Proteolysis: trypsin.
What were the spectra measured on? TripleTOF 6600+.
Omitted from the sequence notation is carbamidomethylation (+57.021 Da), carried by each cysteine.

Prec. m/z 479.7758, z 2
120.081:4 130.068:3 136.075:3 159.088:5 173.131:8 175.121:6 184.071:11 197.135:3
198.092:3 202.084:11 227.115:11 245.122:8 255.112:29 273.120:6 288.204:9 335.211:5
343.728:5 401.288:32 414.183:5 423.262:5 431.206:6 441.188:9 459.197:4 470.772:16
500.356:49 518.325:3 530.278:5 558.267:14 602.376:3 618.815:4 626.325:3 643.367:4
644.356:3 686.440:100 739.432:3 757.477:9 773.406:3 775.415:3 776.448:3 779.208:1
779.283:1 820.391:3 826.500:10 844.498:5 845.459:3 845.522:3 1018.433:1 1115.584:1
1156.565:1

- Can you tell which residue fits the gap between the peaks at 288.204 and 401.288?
  For a gap of 113.084, the match is leucine or isoleucine (L/I), with residue mass 113.084.

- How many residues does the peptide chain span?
  9 residues.

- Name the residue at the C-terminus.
  Arginine, written R.

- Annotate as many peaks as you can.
  175.121  y1
288.204  y2
401.288  y3
500.356  y4
686.440  y5
343.728  y5^2+
757.477  y6
844.498  y7
202.084  b3
273.120  b4
459.197  b5
558.267  b6
335.211  y5-17^2+
826.500  y7-18
184.071  b3-18
255.112  b4-18
441.188  b5-18
431.206  a5
530.278  a6
470.772  precursor-18^2+

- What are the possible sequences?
  GGSAWVILR
Confidence: firm, 99%
Other possibilities: n/a

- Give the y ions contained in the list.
  y1, y2, y3, y4, y5, y6 and y7.